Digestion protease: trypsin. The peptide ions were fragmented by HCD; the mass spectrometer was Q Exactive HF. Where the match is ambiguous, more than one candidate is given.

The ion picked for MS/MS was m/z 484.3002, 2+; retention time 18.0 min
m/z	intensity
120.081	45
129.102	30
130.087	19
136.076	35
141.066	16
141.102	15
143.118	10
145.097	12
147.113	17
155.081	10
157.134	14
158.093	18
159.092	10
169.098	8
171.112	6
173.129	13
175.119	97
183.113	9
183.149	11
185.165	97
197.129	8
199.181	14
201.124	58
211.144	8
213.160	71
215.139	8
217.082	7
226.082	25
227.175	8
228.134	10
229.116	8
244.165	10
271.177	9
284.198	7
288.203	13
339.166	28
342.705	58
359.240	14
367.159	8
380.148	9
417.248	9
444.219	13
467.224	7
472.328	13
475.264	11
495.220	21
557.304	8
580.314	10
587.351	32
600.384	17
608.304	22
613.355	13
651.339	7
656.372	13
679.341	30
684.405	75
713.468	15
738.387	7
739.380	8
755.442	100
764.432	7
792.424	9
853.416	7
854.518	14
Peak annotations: 175.119 y1 | 417.248 y3 | 587.351 y5 | 684.405 y6 | 342.705 y6²⁺ | 755.442 y7 | 854.518 y8 | 213.160 b2 | 284.198 b3 | 158.093 y1-NH3 | 185.165 a2 | 141.102 int. AP-CO | 143.118 int. VA-CO | 155.081 int. PG | 169.098 int. AP | 171.112 int. VA | 199.181 int. IL-CO | 227.175 int. IL
First choice: IVAPGILER
Match probability: 98%
Mods: none; Formula: C44H78N12O12; Theoretical neutral mass: 966.5862 Da; Intensity explained: 49%; Cleavages seen: 6 of 8; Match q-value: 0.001; Observed mass: 966.586 Da; Residues the ladder does not order: G5-I6, L7-E8
Likely co-fragmented peptide: EHVIEALR, 2+, precursor 483.77. Ions: 288.203 y2 | 359.240 y3 | 608.304 b5 | 679.341 b6 | 792.424 b7